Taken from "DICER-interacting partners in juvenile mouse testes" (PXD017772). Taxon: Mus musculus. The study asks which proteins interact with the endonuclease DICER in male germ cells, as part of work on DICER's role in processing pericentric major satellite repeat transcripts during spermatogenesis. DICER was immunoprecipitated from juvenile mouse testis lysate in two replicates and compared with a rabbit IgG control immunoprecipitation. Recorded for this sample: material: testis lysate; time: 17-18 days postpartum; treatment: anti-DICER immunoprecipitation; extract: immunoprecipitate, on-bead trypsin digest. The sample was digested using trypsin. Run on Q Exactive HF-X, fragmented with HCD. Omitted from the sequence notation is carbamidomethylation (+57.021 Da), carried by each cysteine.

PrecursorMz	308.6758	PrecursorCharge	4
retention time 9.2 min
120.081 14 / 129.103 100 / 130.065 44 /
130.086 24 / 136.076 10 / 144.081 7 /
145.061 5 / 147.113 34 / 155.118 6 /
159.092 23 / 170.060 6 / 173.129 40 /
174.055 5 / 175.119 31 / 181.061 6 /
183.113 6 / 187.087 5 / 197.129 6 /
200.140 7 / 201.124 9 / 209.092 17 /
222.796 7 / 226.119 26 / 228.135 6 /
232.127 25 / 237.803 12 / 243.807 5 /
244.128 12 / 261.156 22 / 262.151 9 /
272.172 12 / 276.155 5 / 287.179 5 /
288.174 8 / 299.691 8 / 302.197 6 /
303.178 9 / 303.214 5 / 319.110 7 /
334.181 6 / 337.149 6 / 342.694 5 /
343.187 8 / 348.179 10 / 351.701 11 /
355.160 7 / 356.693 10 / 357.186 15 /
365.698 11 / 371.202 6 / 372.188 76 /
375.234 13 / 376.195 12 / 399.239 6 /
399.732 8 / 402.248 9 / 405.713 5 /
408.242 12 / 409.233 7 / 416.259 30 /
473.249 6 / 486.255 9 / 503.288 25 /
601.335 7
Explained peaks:
y1: 147.113
y2: 261.156
b2: 200.140
b6 2+: 365.698
y1-H2O: 129.103
y1-NH3: 130.086
y2-NH3: 244.128
y3-H2O: 371.202
y3-NH3: 372.188
b2-NH3: 183.113
b6-H2O 2+: 356.693
b6-NH3 2+: 357.186
imm. W: 159.092
Possible peptides:
1. KAKWESLQNK, probability 90%
Chemical formula: C55H90N16O16
Precursor error: +1.6 ppm
Bonds covered: 4 of 9
Protein match: Endoribonuclease Dicer (Dicer1, Q8R418)
Species: Mus musculus